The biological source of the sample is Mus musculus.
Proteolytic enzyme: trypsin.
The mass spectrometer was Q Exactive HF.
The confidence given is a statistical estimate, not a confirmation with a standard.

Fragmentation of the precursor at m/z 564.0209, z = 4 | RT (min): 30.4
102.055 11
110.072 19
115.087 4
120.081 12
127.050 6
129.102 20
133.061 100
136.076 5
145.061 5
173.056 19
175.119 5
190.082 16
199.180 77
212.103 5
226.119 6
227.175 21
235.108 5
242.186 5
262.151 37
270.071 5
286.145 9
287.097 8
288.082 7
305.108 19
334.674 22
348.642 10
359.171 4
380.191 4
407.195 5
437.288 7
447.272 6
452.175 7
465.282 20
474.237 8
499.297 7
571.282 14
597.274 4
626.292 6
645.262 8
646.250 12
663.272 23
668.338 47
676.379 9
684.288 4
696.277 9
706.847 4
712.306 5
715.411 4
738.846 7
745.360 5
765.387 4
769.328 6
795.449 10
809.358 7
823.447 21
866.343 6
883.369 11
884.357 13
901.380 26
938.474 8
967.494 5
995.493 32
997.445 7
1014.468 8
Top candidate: LKDFGSEPQM(+15.99)ADHLPPPDSR (0.90)
Monoisotopic mass: 2252.0532 Da | Mass error: +0.6 ppm | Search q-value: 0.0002 | Source protein: YLP motif-containing protein 1 (Ylpm1, Q9R0I7) | Protein positions: 718-737 | Species: Mus musculus | Neutral mass: 2252.054 Da
Interpreted peaks: E immonium (102.055), H immonium (110.072), F immonium (120.081), y(1) (175.119), b(2) (242.186), y(2) (262.151), y(5)++ (286.145), y(6)++ (334.674), y(3)-H2O (359.171), b(7)-H2O++ (380.191), int PPPD (407.195), y(5) (571.282), y(11)++ (626.292), y(6) (668.338), int PQM(+15.99)ADH (696.277), y(13)-CH4SO++ (706.847), y(13)++ (738.846), y(18)-H2O++ (997.445)